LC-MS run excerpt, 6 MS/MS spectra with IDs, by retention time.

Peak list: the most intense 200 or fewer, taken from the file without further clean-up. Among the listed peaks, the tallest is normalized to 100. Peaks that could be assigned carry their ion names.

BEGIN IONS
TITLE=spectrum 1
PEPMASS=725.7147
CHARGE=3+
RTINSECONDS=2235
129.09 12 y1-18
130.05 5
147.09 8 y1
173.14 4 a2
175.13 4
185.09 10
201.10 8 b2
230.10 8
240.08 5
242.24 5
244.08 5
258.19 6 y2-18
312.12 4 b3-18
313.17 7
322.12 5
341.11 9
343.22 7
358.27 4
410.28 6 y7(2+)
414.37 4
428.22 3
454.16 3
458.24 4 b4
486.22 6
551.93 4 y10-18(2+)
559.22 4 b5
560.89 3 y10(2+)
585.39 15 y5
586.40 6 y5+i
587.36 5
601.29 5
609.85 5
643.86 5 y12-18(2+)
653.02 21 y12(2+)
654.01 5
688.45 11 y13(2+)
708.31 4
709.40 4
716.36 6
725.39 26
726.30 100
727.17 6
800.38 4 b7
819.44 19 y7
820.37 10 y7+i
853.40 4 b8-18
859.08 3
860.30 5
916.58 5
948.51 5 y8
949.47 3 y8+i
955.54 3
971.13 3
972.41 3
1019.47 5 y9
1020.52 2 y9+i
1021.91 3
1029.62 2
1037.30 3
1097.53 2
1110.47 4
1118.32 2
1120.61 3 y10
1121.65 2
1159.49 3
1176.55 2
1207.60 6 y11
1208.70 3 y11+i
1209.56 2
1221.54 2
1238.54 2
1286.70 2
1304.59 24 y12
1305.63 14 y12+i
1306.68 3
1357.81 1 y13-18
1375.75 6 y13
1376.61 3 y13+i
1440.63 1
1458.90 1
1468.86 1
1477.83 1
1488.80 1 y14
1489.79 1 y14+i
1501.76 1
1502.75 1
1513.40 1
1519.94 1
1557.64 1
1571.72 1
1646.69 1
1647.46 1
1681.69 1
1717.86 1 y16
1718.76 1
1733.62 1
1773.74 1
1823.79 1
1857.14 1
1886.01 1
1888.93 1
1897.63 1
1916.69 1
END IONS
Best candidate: ISEQTQLAPSTAEPHPVLEK
How sure: 99%

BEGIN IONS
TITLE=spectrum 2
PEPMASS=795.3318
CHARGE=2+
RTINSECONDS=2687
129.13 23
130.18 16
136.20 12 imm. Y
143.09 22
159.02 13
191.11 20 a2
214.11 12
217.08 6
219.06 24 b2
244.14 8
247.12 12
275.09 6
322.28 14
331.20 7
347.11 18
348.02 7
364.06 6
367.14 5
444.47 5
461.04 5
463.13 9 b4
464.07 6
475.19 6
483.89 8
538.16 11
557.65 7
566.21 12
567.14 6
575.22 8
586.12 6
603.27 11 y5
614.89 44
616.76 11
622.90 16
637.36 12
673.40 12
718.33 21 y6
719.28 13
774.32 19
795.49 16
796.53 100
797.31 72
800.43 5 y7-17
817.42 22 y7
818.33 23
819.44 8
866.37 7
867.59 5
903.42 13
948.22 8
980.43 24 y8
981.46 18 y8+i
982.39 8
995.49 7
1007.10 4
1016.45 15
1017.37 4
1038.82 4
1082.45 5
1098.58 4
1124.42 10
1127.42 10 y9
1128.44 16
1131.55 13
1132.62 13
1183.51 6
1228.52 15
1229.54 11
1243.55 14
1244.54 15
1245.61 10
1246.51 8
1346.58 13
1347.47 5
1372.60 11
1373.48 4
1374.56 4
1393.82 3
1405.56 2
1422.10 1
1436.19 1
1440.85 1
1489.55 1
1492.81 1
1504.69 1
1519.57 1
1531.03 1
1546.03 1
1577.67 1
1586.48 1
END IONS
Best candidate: SMEDFYVDENGQR
How sure: 99%

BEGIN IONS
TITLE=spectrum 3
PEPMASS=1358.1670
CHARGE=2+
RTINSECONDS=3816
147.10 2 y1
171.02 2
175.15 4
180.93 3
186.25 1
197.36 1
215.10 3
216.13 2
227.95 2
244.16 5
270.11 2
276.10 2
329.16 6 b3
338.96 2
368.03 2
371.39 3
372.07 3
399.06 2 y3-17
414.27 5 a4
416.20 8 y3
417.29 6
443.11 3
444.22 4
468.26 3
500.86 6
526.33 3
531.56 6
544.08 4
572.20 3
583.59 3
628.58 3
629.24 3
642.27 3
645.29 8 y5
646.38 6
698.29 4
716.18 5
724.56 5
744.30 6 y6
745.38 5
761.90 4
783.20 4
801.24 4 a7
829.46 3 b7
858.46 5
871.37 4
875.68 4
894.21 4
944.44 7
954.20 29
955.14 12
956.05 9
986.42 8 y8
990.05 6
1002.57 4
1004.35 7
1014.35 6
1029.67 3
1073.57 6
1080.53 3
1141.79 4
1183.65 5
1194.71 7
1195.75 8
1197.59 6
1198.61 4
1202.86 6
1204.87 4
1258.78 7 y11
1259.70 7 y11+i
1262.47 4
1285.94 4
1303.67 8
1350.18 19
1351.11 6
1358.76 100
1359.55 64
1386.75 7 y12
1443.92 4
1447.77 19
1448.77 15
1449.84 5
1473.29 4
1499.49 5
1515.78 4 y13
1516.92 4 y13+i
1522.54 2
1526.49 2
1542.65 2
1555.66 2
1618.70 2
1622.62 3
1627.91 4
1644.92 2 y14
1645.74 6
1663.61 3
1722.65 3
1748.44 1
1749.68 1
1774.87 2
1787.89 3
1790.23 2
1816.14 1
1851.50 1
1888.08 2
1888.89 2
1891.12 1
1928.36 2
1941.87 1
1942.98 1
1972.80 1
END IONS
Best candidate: ISQLEEELEEEQGNTELVNDRLK
How sure: 90%

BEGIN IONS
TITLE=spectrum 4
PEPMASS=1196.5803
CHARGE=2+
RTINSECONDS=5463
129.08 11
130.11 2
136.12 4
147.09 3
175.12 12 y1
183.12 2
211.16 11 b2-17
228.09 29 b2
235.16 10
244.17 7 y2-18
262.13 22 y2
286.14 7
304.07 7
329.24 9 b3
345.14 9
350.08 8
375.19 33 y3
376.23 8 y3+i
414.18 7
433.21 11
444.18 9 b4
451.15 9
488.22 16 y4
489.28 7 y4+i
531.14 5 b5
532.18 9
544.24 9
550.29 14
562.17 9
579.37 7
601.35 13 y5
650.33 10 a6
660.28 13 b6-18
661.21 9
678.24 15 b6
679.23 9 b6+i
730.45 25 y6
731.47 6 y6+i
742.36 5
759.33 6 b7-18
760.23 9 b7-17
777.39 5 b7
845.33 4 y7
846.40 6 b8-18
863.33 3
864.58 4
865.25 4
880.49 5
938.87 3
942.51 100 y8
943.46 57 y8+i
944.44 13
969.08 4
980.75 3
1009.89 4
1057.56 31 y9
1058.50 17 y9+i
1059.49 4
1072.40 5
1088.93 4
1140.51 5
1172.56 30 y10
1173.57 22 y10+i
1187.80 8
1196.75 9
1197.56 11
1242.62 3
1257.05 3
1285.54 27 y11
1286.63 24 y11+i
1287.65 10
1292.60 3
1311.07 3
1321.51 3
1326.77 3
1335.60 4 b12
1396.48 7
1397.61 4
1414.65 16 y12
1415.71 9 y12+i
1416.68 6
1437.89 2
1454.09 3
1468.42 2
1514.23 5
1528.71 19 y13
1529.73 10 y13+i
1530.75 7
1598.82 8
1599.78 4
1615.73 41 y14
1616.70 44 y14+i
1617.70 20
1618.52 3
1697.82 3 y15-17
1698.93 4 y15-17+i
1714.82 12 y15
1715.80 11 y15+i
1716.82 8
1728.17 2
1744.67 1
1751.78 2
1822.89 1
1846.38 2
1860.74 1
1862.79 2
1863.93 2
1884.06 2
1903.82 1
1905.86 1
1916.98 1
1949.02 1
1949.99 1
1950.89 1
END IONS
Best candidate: VQTDSFVSNELDDPDELILSR
How sure: 99%

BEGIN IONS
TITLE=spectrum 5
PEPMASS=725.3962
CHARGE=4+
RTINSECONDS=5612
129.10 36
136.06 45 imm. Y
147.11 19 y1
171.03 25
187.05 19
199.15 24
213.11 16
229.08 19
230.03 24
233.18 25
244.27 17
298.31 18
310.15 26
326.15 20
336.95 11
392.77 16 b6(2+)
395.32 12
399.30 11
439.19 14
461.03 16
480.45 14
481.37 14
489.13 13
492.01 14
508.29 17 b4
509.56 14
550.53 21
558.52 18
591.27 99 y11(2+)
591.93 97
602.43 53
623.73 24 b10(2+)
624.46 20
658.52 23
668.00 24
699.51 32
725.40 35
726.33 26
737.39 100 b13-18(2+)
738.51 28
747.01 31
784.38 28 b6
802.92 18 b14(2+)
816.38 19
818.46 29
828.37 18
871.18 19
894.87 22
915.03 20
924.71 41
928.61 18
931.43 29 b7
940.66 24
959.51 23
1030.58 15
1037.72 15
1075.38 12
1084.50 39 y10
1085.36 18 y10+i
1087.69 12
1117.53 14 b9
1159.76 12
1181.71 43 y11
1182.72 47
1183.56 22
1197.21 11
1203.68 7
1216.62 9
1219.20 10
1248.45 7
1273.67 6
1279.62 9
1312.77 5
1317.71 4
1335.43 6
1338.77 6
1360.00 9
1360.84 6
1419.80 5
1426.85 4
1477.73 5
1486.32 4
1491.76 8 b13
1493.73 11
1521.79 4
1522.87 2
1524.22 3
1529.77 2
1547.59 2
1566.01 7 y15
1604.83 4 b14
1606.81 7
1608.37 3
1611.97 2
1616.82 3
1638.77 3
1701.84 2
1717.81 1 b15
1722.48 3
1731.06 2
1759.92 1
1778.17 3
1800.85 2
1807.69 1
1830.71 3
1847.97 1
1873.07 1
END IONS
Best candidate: VRDHYIFSVESTGILPPDILVSEAIK
How sure: 90%

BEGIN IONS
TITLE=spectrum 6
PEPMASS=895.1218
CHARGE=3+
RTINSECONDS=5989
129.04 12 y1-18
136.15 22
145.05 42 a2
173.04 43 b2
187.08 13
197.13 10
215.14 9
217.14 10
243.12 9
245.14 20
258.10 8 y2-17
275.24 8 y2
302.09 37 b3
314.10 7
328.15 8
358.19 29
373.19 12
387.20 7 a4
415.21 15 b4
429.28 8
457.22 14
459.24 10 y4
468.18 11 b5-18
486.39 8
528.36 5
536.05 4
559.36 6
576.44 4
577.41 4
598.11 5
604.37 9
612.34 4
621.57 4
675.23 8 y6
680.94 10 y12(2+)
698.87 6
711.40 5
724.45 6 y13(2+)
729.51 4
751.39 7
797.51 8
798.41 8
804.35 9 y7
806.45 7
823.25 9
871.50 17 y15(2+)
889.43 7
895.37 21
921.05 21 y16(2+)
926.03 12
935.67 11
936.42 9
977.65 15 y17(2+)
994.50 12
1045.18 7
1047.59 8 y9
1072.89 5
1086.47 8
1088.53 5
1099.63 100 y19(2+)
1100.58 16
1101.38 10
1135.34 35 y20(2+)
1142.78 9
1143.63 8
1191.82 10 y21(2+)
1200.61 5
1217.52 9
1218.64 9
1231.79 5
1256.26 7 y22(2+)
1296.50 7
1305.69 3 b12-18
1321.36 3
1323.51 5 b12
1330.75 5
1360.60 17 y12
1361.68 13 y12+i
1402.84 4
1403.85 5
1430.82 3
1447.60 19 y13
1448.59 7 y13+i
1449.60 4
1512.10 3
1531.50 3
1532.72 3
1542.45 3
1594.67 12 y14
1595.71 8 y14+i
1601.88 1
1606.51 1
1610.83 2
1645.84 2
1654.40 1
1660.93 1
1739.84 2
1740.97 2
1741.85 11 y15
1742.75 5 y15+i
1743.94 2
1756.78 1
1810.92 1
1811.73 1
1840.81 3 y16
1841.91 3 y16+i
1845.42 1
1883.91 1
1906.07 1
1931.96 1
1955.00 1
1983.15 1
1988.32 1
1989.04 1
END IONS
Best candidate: TAELAPFIVFFSPTDKDESEALQK
How sure: 99%

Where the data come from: The sample was taken from Xenopus laevis. Conditions of this sample: material: egg extract; extract: biotinylated H3.3 N-terminal tail peptide pull-down, streptavidin beads. Enzyme: trypsin. Spectra were recorded on Orbitrap Fusion using HCD fragmentation. Fragment masses are of low resolution, good to about 0.5 m/z.